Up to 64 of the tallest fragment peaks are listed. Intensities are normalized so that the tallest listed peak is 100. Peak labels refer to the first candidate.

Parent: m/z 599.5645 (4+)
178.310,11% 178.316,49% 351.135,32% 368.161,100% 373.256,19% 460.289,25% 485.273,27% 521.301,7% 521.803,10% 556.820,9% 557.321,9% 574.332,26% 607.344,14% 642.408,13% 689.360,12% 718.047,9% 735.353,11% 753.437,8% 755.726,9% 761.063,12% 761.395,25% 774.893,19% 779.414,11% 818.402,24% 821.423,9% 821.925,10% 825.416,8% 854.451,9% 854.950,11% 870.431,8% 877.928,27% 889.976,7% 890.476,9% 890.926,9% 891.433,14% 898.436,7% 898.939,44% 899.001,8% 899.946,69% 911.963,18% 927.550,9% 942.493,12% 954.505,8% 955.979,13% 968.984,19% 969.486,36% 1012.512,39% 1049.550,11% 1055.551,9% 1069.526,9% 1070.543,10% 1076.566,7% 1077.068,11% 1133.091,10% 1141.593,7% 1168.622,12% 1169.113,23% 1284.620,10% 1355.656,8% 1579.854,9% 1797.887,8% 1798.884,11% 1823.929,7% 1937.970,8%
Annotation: {"642.41": "z5", "927.55": "z7 +ER", "521.30": "z8^2+ +N", "556.82": "z9^2+ +A", "607.34": "z10^2+ +T", "854.45": "z14^2+", "911.96": "z15^2+ +D", "968.98": "z16^2+ +N", "1069.53": "z18^2+ +NS", "373.26": "c3 +KLN", "460.29": "c4 +S", "574.33": "c5 +N", "689.36": "c6 +D", "818.40": "c7 +E", "1284.62": "c11", "1355.66": "c12 +A", "735.35": "c13^2+ +N", "877.93": "c15^2+ +ER", "955.98": "c16^2+ +R", "1012.51": "c17^2+ +L", "1076.57": "c18^2+ +K", "718.05": "c18^3+", "761.06": "c19^3+ +E", "1579.85": "z13+H", "1823.93": "z15+H", "1937.97": "z16+H", "557.32": "z9^2+ M+1", "761.40": "c19^3+ M+1", "854.95": "z14^2+ M+1", "969.49": "z16^2+ M+1", "1077.07": "c18^2+ M+1"}
ID: KLNSNDEDIHTANERRLKEL
Conf.: 99%
Not ruled out: n/a
Formula: C99H167N33O36
Precursor mass error: +1.6 ppm
Share of listed intensity explained: 44%
Bond coverage: 15 of 19
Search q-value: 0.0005
Residues the ladder does not order: K1-L2, D8-H10, E14-R15

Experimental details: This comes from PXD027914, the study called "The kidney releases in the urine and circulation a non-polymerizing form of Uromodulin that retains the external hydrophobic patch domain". The sample was taken from Homo sapiens. Enzymatic digestion was performed using chymotrypsin. The technique used to fragment the peptides was EThcD.